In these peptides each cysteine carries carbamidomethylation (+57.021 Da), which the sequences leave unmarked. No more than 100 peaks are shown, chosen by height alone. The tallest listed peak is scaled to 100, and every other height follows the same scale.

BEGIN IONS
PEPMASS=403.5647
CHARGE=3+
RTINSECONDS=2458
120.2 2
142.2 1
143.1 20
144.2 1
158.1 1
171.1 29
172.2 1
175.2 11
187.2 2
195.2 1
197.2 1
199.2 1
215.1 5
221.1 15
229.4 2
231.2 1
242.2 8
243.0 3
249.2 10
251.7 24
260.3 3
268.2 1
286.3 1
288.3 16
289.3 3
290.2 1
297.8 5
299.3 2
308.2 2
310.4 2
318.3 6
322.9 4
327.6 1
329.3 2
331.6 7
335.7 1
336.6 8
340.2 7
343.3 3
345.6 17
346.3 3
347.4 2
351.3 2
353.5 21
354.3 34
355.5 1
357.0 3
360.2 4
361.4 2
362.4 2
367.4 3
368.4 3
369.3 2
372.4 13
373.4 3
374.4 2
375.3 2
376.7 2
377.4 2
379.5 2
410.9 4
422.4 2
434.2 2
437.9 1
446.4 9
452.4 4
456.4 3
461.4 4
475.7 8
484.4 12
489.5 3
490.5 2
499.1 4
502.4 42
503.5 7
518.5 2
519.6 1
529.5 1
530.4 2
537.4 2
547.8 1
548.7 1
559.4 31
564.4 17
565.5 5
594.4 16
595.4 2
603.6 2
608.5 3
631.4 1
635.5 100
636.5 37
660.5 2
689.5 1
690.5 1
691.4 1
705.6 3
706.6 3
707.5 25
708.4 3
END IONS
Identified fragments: 175.2 [y1], 251.7 [y4++], 288.3 [y2], 297.8 [b6++], 308.2 [b3], 354.3 [b7++], 410.9 [b8++], 461.4 [b9++], 484.4 [y4-H2O], 502.4 [y4], 503.5 [y4 isotope], 594.4 [b6], 595.4 [b6 isotope], 707.5 [b7], 708.4 [b7 isotope]
Top hit: GHINDGLLTLR, 99%
Elemental formula: C52H89N17O16
Monoisotopic mass: 1207.6673 Da
Mass error: +4.1 ppm
Matched intensity: 29%
Backbone bonds with an ion: 6 of 10
Observed mass: 1207.672 Da

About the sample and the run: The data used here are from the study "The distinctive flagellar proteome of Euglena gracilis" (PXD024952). Taxon: Euglena gracilis. Recorded for this sample: strain: Z1; medium: Hutner's medium; material: flagellar fraction. Enzymatic digestion was performed using trypsin. The instrument was LTQ Orbitrap Velos, and the fragmentation method was CID. MS2 resolution: low (0.5 m/z tolerance).